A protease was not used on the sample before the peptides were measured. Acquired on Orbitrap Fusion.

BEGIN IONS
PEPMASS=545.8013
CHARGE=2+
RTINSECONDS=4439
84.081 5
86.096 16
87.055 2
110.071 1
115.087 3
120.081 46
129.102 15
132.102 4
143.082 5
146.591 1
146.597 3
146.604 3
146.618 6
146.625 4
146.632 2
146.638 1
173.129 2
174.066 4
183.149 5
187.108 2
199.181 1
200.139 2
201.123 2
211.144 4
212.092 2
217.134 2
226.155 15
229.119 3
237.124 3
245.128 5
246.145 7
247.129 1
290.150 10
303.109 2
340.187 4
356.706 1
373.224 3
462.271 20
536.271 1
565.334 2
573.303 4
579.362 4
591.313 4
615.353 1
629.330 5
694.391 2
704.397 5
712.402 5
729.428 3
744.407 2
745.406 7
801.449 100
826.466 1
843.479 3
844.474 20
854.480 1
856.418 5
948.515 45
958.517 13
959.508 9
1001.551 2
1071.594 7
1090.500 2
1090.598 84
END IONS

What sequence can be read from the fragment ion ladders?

Precursor m/z 545.8013, charge 2+, neutral mass 1089.588 Da.

The y series is read from the C-terminus and starts from water plus a proton (19.018):
y2 237.124: +218.106 = a gap consistent with A + F
y4 462.271: +225.147 = a gap consistent with K + P
y5 591.313: +129.042 = E
y6 704.397: +113.084 = L/I
y7 801.449: +97.052 = P
y8 948.515: +147.066 = F
Whole peptide (MH+) minus the last y ion: 142.08 = a mass that would fit A + A

b series from the N-terminal end, starting value H+ (1.007):
b2 143.082: +142.075 = a mass that would fit A + A
b3 290.150: +147.068 = F
b 629.330: +339.180 = a gap, left open
b 854.480: +225.150 = a gap consistent with K + P
b 1001.551: +147.071 = F
Mass difference, last b ion to MH+ minus H2O: 71.03 = A

Result: [142.075 Da]FPLE[225.150 Da]FA, incomplete where a mass is shown. Leu and Ile weigh the same, so both are written L.

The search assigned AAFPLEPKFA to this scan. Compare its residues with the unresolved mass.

The gap of 142.075 is AA, calculated 142.074.
The gap of 225.150 is PK, calculated 225.148.
Peptide mass: 1089.586 Da (calculated).

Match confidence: 0.99
Annotation: 801.45 y(7) | 1090.60 p | 120.08 imm(F) | 948.52 y(8) | 462.27 y(4) | 86.10 imm(L/I) | 226.16 PK internal | 290.15 b(3) | 245.13 FP internal | 84.08 imm(K-NH3) | 629.33 b(6) | 704.40 y(6) | 183.15 PL-CO internal | 712.40 PLEPKF internal | 143.08 b(2) | 591.31 y(5) | 340.19 PLE internal | 211.14 PL internal | 573.30 y(5)-H2O | 237.12 y(2) | 115.09 a(2) | 373.22 PKF internal | 565.33 PLEPK internal | 1001.55 b(9) | 217.13 FP-CO internal | 854.48 b(8)